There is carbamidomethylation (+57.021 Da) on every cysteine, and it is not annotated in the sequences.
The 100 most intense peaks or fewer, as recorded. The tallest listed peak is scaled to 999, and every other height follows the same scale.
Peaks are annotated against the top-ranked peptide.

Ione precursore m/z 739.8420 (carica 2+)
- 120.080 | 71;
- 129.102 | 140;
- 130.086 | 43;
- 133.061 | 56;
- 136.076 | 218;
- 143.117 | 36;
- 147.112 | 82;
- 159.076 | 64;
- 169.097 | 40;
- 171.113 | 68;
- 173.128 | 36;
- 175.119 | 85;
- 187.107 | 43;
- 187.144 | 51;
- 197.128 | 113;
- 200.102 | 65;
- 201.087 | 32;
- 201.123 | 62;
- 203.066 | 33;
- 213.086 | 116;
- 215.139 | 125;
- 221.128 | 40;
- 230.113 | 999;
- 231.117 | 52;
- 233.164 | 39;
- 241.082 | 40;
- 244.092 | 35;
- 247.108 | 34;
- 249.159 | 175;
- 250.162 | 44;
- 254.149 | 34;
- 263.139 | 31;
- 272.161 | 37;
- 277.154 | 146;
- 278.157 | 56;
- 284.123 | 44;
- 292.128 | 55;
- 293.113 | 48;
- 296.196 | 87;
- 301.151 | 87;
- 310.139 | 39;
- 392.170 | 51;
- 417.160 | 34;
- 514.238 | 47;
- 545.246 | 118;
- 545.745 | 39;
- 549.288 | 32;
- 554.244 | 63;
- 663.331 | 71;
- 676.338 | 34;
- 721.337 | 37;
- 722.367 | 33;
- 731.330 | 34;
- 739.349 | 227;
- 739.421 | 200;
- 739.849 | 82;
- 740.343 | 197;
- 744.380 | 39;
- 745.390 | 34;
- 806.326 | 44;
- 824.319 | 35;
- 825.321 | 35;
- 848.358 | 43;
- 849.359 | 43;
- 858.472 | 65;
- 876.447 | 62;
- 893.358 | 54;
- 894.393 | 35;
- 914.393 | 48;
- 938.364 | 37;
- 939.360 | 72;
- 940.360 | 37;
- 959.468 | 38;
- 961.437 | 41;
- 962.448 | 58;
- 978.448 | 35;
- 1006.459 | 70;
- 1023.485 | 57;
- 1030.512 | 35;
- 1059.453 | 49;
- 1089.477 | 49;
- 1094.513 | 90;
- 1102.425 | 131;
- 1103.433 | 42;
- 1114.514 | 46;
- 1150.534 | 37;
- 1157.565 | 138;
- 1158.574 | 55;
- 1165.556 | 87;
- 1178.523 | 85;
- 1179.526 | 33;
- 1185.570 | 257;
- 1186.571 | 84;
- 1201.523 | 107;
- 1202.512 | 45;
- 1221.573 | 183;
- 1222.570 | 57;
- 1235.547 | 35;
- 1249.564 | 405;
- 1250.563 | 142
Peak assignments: 133.061 -> y1, 230.113 -> y2, 301.151 -> y3, 1150.534 -> y11, 806.326 -> b7, 893.358 -> b8, 554.244 -> b10^2, 1178.523 -> b11, 1249.564 -> b12, 213.086 -> y2-NH3, 284.123 -> y3-NH3, 1089.477 -> b10-H2O, 545.246 -> b10-H2O^2, 1185.570 -> b12-CH4SO, 1221.573 -> a12, 731.330 -> parent-NH3^2, 231.117 -> y2 M+1, 545.745 -> b10-H2O^2 M+1, 1179.526 -> b11 M+1, 1186.571 -> b12-CH4SO M+1, 1222.570 -> a12 M+1, 1250.563 -> b12 M+1
Hits:
1) RGDLM[+15.9949]GCSITAAPN 0.99
Elemental formula: C58H99N19O22S2
Calculated mass: 1477.6653 Da
Precursor error: +2.8 ppm
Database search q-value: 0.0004

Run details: Peptides were generated by digestion with trypsin. Fragmented by HCD.